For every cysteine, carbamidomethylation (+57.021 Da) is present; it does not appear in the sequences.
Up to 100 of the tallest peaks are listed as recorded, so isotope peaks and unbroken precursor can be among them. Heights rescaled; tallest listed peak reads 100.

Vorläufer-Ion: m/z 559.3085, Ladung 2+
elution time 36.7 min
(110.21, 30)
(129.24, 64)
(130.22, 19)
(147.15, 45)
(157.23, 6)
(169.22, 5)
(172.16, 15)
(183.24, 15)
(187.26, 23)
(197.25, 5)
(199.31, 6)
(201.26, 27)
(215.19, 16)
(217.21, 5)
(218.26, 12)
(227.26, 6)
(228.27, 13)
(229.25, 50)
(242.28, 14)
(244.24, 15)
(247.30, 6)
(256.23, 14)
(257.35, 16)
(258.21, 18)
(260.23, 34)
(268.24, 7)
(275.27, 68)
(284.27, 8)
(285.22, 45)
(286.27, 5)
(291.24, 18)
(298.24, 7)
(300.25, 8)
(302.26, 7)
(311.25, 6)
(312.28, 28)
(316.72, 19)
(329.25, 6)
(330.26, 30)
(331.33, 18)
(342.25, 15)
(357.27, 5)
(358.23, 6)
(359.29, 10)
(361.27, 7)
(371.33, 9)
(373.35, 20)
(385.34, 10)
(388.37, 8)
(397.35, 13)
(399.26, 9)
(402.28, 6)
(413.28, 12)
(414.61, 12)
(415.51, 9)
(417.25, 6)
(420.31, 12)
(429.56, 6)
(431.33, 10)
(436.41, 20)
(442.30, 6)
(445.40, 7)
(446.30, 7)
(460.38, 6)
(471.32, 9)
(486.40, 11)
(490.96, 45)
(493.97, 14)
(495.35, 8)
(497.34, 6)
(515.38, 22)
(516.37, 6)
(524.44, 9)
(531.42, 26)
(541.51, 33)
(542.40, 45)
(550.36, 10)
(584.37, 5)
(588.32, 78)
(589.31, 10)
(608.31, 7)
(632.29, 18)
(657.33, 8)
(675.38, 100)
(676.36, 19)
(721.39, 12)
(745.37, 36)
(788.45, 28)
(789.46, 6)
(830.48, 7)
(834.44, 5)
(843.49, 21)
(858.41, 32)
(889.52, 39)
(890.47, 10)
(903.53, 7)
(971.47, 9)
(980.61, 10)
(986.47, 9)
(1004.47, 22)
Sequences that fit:
#1 HHNQDLIIK	firm, 99%
PTMs: none
Elemental formula: C49H80N16O14
Share of listed intensity explained: 23%
Bond coverage: 6 of 8
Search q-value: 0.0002
Labelled peaks:
147.15 y1 +K
260.23 y2 +I
373.35 y3 +I
486.40 y4 +L
843.49 y7 +NQD
980.61 y8 +H
490.96 y8^2+
275.27 b2 +HH
632.29 b5 +NQD
745.37 b6 +L
858.41 b7 +I
971.47 b8 +I
242.28 y2-H2O
584.37 y5-NH3
247.30 a2
361.27 a3
830.48 a7
550.36 prec-H2O^2+

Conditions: In terms of species, the sample is from Salmonella phage SPN3US. Recorded for this sample: material: cells; medium: M9CA medium with glucose. The enzyme used for digestion was trypsin. The mass spectrometer was Orbitrap Fusion Lumos. MS2 resolution: low (0.5 m/z tolerance).